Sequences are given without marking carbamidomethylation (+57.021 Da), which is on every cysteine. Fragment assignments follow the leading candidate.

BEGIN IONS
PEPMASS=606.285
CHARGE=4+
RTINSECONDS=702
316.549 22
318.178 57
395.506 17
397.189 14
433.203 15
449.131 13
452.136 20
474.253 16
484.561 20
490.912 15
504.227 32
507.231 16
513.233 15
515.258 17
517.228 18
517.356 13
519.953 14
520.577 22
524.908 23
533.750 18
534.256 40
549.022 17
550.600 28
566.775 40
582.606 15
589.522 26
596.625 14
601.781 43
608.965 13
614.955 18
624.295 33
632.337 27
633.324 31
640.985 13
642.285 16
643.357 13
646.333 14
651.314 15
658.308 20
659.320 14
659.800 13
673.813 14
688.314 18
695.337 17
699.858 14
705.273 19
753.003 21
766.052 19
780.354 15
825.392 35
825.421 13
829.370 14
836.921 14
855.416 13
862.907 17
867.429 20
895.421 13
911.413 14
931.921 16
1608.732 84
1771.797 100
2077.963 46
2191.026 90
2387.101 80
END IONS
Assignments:
| m/z | ion |
|---|---|
| 318.178 | y3 +GNK |
| 433.203 | y4 +N(deam) |
| 534.256 | y5 +T |
| 633.324 | y6 +V |
| 867.429 | y8 +AY |
| 566.775 | y10^2 +HQ |
| 825.392 | y14^2 |
| 550.600 | y14^3 |
| 895.421 | b14^2 |
| 517.228 | y5-17 |
| 1608.732 | b13-18 |
| 1771.797 | b14-18 |
| 601.781 | precursor-18^4 |
Peptide matches:
  ETLEYHHDKHHQAYVTN(deam)GNK, 90%
Modified residues: deamidation on N17 | Monoisotopic mass: 2421.1098 Da | Bond coverage: 7 of 19 | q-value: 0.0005 | From protein: Superoxide dismutase (BruAb1_0588, Q57EG8) | Residues: 22-41 | Species: Brucella abortus | Observed mass: 2421.111 Da

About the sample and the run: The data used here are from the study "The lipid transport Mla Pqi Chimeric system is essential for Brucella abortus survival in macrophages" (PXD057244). Sample organism: Brucella abortus. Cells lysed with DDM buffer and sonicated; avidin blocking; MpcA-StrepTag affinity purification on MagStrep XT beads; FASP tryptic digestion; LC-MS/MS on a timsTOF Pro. The sample: material: cell lysate; extract: Strep-tag affinity pull-down of MpcA (MagStrep XT beads). Digestion: trypsin. Instrument | timsTOF Pro.